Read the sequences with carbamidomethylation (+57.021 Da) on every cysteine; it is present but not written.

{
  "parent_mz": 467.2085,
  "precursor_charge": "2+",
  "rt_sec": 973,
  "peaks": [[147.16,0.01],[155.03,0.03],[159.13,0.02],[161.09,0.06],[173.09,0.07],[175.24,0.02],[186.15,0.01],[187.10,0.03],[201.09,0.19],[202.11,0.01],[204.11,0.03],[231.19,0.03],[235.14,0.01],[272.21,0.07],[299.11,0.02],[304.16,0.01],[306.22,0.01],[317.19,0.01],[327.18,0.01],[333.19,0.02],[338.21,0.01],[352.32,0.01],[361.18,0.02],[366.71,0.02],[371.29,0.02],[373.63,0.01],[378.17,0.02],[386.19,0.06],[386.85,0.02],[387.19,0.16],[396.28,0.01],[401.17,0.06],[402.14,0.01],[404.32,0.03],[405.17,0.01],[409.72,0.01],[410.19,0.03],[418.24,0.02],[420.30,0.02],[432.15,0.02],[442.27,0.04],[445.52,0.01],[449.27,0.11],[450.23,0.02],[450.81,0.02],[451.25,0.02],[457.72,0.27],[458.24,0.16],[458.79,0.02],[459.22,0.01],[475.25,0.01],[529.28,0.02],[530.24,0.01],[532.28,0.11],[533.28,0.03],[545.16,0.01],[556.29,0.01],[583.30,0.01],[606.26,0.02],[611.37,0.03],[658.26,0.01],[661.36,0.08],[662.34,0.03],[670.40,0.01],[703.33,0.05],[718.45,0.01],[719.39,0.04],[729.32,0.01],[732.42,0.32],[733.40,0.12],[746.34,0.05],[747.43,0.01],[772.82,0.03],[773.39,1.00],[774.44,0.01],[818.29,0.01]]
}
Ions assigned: y3 (404.32), y6 (733.40), b2 (201.09), b3 (272.21), b4 (401.17), y3-H2O (386.19), y3-NH3 (387.19), a2 (173.09), parent-H2O^2 (457.72), b4 13C (402.14)
Suggested sequence: EAAEEEQK
Posterior probability: 95%
PTMs: none | Molecular formula: C37H60N10O18 | Mass error: -6.7 ppm | Backbone bonds with an ion: 4 of 7 | Organism: Prymnesium parvum | Measured neutral mass: 932.402 Da | Stretches of unproven order: E1-A2, E6-K8

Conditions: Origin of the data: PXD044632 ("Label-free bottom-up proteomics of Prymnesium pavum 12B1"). Biological source: Prymnesium parvum. Recorded for this sample: strain: 12B1; material: lyophilized cell pellet; extract: tryptic peptides (urea/SDS lysate). Cleavage enzyme: trypsin. Run on Orbitrap Fusion, fragmented with CID. Fragment masses are of low resolution, good to about 0.5 m/z.